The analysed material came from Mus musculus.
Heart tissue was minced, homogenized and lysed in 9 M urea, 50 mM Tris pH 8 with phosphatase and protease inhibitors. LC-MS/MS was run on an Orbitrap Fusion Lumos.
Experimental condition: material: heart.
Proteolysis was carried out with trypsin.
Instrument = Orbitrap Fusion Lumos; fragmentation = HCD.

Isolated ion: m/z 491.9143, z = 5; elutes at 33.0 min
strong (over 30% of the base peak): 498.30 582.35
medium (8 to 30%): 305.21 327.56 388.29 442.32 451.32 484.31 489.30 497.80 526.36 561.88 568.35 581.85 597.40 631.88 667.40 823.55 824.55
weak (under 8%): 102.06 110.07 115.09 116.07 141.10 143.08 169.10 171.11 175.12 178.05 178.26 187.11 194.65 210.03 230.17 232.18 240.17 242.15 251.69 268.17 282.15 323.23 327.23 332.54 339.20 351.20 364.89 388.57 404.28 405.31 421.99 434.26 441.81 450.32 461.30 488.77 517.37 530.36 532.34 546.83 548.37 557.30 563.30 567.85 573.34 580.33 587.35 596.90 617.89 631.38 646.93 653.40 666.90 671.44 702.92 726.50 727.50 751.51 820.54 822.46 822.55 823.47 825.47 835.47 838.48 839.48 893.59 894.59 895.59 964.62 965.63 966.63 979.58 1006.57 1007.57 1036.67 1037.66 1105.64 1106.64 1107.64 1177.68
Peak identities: 451.32 is y1+ +K[+304.2071]; 442.32 is y2++ +K[+304.2071]; 327.56 is y3+++ +P; 526.36 is y4++ +A; 561.88 is y5++ +A; 597.40 is y6++ +A; 646.93 is y7++ +V; 434.26 is b1+ +[+304.2071]-E; 563.30 is b2+ +E; 498.30 is b3++ +K[+304.2071]; 546.83 is b4++ +P; 582.35 is b5++ +A; 631.88 is b6++ +V; 667.40 is b7++ +A; 702.92 is b8++ +A; 489.30 is b3-H2O++; 573.34 is b5-H2O++; 115.09 is int. AA-CO; 141.10 is int. PA-CO; 143.08 is int. AA; 169.10 is int. PA; 171.11 is int. AV; 242.15 is int. AVA; 268.17 is int. PAV; 339.20 is int. PAVA; 530.36 is int. K[+304.2071]P; 102.06 is E immonium; 305.21 is cleaved tag
Candidates:
1. [+304.2071]-EEK[+304.2071]PAVAAAPK[+304.2071]K[+304.2071] (prob. 0.99)
Formula: C87[13C]28H195N19[15N]8O29
Theoretical neutral mass: 2454.5316 Da
Precursor mass error: +1.4 ppm
Intensity explained: 62%
Bond coverage: 11 of 11
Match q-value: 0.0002
Protein match: Alpha-crystallin B chain (Cryab, P23927)
Position in protein: 164-175
Taxon: Mus musculus
Order taken from the database: none